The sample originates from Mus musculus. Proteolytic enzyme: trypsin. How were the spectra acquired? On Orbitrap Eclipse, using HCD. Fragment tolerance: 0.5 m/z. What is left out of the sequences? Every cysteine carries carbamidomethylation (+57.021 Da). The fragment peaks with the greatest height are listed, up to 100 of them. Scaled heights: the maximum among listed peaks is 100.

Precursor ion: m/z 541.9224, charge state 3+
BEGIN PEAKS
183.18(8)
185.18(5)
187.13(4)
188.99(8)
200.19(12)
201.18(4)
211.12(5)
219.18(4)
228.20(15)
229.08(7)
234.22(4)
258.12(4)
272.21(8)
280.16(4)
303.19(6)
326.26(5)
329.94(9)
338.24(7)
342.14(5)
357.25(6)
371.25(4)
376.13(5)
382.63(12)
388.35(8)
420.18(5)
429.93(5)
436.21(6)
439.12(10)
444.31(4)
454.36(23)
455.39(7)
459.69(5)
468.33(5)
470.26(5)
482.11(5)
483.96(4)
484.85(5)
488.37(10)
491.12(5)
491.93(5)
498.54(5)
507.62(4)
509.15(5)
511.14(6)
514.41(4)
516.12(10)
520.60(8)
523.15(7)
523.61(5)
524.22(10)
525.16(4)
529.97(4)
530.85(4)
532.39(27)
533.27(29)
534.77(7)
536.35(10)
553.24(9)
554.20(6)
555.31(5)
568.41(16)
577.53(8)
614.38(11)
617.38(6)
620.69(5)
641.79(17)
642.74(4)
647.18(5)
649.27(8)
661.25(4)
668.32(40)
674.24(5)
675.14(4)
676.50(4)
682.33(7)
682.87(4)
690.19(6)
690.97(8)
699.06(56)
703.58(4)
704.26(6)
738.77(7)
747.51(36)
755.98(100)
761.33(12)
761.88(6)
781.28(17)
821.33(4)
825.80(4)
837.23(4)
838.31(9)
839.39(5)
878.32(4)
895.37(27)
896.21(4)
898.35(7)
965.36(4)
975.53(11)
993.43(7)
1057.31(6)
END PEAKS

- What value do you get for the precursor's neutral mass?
  1622.745 Da, the result of (m/z minus 1.00728) times 3.

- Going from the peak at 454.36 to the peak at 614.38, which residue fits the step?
  With a residue mass of 160.03, cysteine (C) with carbamidomethylation matches the gap of 160.02.

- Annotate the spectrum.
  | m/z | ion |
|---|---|
| 357.25 | y3+ +PIK |
| 454.36 | y4+ +P |
| 614.38 | y5+ +C |
| 975.53 | y8+ +HSH |
| 488.37 | y8++ |
| 568.41 | y9++ +C |
| 641.79 | y10++ +F |
| 699.06 | y11++ +N |
| 755.98 | y12++ +N |
| 228.20 | b2+ +IN |
| 342.14 | b3+ +N |
| 649.27 | b5+ +FC |
| 682.87 | b11++ |
| 211.12 | b2-NH3+ |
| 200.19 | a2+ |
| 536.35 | p-H2O+++ |
| 455.39 | y4+ 13C |

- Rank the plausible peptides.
  INNFCHSHCPPIK
Conf.: 0.99

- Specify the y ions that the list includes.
  y3, y4, y5, y8, y9, y10, y11 and y12.

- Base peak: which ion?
  The signal at m/z 755.98 corresponds to y12++, namely the last 12 residues (NNFCHSHCPPIK), charge 2+.

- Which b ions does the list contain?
  b2, b3, b5 and b11.